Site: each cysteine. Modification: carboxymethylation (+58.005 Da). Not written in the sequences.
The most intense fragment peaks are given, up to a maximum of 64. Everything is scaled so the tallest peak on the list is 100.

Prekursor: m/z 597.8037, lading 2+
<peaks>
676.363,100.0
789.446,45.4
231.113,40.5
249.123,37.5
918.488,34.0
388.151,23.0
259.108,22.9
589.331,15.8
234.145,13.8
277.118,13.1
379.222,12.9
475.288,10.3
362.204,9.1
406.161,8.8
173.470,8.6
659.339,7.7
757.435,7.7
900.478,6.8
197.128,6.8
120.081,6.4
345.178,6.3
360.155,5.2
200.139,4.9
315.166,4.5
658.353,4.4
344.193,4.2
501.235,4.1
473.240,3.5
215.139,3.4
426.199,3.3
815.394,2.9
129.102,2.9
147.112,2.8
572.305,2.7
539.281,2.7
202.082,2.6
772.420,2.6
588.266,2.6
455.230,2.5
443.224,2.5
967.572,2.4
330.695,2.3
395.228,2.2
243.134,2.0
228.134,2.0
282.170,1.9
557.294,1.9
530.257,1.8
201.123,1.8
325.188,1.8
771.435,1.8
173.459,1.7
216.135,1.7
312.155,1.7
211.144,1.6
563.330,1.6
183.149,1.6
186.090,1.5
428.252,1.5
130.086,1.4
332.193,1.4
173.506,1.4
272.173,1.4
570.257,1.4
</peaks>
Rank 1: EFEISNLQSK
How sure: 0.50
Close rivals: EFELSNLQSK [0.50]
Leucine and isoleucine cannot be told apart here.
Peak identities (top candidate): [(120.081, "F immonium"), (129.102, "y1-H2O"), (130.086, "y1-NH3"), (147.112, "y1"), (200.139, "int(NL-CO)"), (201.123, "int(IS)"), (202.082, "int(SN)"), (215.139, "int(EI-CO)"), (216.135, "y2-H2O"), (228.134, "int(NL)"), (234.145, "y2"), (243.134, "int(EI)"), (249.123, "a2"), (259.108, "b2-H2O"), (277.118, "b2"), (315.166, "int(ISN)"), (344.193, "y3-H2O"), (345.178, "y3-NH3"), (362.204, "y3"), (388.151, "b3-H2O"), (395.228, "y7++"), (406.161, "b3"), (428.252, "int(ISNL)"), (443.224, "int(SNLQ)"), (475.288, "y4"), (501.235, "b4-H2O"), (572.305, "y5-NH3"), (588.266, "b5-H2O"), (589.331, "y5"), (658.353, "y6-H2O"), (659.339, "y6-NH3"), (676.363, "y6"), (771.435, "y7-H2O"), (772.420, "y7-NH3"), (789.446, "y7"), (815.394, "b7-H2O"), (900.478, "y8-H2O"), (918.488, "y8")]

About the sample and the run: This one is from Sus scrofa. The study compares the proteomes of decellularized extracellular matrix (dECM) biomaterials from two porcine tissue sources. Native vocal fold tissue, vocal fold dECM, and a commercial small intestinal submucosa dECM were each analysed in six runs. The sample: material: vocal fold; treatment: decellularized. Proteins were digested with trypsin. Acquired on Orbitrap Fusion.